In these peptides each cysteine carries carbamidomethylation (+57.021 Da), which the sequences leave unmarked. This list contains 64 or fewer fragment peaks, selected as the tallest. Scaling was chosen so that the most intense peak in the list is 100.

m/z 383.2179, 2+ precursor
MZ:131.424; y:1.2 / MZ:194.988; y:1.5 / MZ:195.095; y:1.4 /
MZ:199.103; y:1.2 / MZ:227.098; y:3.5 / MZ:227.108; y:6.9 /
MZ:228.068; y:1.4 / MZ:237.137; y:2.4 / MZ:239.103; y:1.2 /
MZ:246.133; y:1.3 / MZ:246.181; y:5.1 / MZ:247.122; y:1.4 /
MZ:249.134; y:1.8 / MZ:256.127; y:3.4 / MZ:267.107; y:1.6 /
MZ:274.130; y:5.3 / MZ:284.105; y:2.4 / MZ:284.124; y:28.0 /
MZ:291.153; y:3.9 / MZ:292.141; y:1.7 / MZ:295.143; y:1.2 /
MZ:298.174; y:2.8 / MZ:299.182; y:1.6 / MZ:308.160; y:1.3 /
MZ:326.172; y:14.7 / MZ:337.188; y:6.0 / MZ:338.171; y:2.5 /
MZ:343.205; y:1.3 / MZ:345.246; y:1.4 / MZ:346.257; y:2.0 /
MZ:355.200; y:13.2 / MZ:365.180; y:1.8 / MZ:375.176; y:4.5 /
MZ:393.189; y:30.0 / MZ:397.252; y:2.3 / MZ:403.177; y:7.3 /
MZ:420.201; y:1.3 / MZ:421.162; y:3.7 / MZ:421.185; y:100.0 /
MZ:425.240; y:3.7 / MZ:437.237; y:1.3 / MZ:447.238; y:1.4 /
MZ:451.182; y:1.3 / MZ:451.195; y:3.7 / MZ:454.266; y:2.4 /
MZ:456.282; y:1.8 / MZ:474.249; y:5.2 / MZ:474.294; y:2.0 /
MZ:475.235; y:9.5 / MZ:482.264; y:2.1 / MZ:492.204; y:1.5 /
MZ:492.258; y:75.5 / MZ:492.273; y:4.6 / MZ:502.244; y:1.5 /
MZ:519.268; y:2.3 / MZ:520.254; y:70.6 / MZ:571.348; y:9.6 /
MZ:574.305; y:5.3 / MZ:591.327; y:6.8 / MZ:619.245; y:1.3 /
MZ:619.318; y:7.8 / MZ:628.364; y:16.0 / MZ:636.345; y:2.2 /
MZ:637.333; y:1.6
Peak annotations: y2+ 246.181, y3+ 345.246, y4+ 474.294, y5+ 571.348, y6+ 628.364, b3+ 292.141, b4+ 421.185, b5+ 520.254, b6+ 619.318, y4-H2O+ 456.282, b3-H2O+ 274.130, b4-H2O+ 403.177, b5-H2O+ 502.244, a4+ 393.189, a5+ 492.258, a6+ 591.327, internal GPE 284.124, internal PEV-H2O 308.160, internal PEV 326.172, internal PEVV 425.240
Proposed peptides: {"HGPEVVK": "very strong, 99%"}
Modifications: none; Calculated monoisotopic mass: 764.4181 Da; Error: +4.1 ppm; Explained intensity: 76%; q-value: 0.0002; Order not fixed by the main ion series: none

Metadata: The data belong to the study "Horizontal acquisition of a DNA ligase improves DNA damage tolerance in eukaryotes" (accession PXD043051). The sample derives from Adineta vaga. The sample was digested using trypsin. Tandem mass spectra were obtained on timsTOF Pro.